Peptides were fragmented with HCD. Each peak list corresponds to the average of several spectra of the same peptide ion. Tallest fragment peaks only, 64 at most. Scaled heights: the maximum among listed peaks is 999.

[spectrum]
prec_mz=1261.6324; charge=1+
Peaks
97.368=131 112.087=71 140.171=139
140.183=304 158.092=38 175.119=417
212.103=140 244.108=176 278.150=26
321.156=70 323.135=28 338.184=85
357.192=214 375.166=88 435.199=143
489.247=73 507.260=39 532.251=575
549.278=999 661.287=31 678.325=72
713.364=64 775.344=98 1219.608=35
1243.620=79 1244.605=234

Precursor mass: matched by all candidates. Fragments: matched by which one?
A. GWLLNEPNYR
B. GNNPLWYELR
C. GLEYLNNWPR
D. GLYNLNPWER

A. Ion matches (b and y): 7 for A, 1 for B, 1 for C and 1 for D.

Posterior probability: 99%
Peak assignments: y(4)+ = 549.28 | y(1)+ = 175.12 | parent-NH3+ = 1244.61 | b(3)+ = 357.19 | b(2)+ = 244.11 | int(PN) = 212.10 | y(6)-NH3+ = 775.34 | int(PNY) = 375.17 | y(2)+ = 338.18 | parent-H2O+ = 1243.62 | y(5)+ = 678.33 | immonium R-NH3 = 112.09 | b(6)+ = 713.36 | y(5)-NH3+ = 661.29